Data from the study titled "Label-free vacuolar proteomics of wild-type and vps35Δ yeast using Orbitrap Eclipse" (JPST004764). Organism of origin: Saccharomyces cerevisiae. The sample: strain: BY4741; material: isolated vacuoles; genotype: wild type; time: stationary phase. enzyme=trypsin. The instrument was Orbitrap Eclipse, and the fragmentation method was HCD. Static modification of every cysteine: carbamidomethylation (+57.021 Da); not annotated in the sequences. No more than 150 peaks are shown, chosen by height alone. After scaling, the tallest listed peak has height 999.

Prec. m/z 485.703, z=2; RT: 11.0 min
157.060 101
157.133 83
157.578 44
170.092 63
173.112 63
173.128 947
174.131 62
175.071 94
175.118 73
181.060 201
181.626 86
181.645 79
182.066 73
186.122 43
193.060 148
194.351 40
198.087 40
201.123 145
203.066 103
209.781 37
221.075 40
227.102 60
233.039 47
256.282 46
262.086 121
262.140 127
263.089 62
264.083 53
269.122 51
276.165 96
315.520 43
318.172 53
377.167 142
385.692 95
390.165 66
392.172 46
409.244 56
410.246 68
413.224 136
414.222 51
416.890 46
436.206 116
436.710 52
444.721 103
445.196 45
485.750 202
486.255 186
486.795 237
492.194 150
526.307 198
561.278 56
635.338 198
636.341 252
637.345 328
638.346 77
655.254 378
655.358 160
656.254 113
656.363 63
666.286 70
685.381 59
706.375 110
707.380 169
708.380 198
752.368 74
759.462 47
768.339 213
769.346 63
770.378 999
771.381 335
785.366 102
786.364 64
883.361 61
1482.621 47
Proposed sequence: SDIYDDDK
Certainty: high, 99%
PTMs: none; Molecular formula: C40H59N9O19; Backbone bonds with an ion: 6 of 7; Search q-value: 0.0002; Organism: Saccharomyces cerevisiae; Peptide ends: one end was not made by the enzyme; Residues the ladder does not order: D7-K8
Ions assigned:
262.140 y2 +DK
377.167 y3 +D
492.194 y4 +D
655.254 y5 +Y
768.339 y6 +I
883.361 y7 +D
203.066 b2 +SD
175.071 a2
656.254 y5 13C
769.346 y6 13C